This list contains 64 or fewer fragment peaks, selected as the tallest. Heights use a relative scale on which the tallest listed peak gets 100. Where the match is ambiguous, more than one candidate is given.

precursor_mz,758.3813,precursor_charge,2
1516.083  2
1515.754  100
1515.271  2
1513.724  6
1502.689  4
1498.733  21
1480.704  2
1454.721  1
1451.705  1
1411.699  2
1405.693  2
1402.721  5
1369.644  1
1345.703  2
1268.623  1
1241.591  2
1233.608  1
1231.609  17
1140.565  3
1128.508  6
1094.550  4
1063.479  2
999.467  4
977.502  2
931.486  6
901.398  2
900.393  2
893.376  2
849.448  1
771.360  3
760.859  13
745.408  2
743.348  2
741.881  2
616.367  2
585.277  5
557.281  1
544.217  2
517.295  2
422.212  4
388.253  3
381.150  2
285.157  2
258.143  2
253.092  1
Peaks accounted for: 258.143 is y2-NH3, 285.157 is b3, 388.253 is y3, 422.212 is b4, 517.295 is y4, 557.281 is a5, 585.277 is b5, 616.367 is y5, 745.408 is y6, 771.360 is b6, 900.393 is b7, 931.486 is y7, 999.467 is b8, 1094.550 is y8, 1128.508 is b9, 1231.609 is y9, 1241.591 is b10, 1369.644 is b11, 1515.754 is prec
Sequences that fit: {"NGIHYWEVELQK": "very high, 99%"}
Formula: C70H102N18O20 | Mass error: -2.5 ppm | Share of listed intensity explained: 66% | Bonds covered: 9 of 11 | From protein: E3 ubiquitin/ISG15 ligase TRIM25 (Trim25, Q61510) | Position in protein: 514-525 | Protein's organism: Mus musculus

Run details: Sampled organism(s): Mus musculus. Recorded for this sample: treatment: proximity-dependent biotinylation of Lima1 interactors; extract: anti-biotin antibody enrichment of biotinylated peptides. The protein sample was treated with trypsin for digestion. The measurements were made on timsTOF Pro. Charge deconvolution was applied to those fragments whose charge was readable.